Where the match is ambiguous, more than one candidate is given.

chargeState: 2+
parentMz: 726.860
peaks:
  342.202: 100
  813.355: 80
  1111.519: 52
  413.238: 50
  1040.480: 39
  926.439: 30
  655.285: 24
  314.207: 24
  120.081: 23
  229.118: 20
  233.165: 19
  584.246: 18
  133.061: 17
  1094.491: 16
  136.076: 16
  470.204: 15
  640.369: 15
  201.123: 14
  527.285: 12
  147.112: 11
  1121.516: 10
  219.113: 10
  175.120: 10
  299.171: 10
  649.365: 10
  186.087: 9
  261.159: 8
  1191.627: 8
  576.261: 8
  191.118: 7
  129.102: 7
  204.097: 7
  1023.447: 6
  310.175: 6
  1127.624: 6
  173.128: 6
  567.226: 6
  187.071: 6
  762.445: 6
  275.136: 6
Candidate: (fo)-SLIANLSAANC(cam)YK - fairly high, 85%
PTMs: formylation on the N-terminus and carbamidomethylation on C11 | Theoretical neutral mass: 1451.7079 Da | Share of listed intensity explained: 78% | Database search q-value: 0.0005 | Neutral mass: 1451.705 Da | Order taken from the database: S1-L2, S7-A8
What each peak is: [(147.112, "y1"), (310.175, "y2"), (470.204, "y3"), (584.246, "y4"), (655.285, "y5"), (813.355, "y7"), (926.439, "y8"), (1040.480, "y9"), (1111.519, "y10"), (229.118, "b2"), (342.202, "b3"), (413.238, "b4"), (527.285, "b5"), (640.369, "b6"), (129.102, "y1-H2O"), (567.226, "y4-NH3"), (1023.447, "y9-NH3"), (1094.491, "y10-NH3"), (201.123, "a2"), (314.207, "a3"), (186.087, "int AN"), (299.171, "int IAN"), (136.076, "Y immonium")]

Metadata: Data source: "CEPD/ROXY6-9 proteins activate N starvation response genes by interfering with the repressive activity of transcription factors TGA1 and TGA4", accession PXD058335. The sample derives from Arabidopsis thaliana. Sample details: strain: Col-0; material: root; treatment: biotin 150 µM, 1 h; extract: streptavidin pull-down of biotinylated proteins. The protein sample was treated with trypsin for digestion. The instrument used was Q Exactive HF. Multiply charged fragments may be listed at their singly charged m/z, since the data were charge-deconvoluted.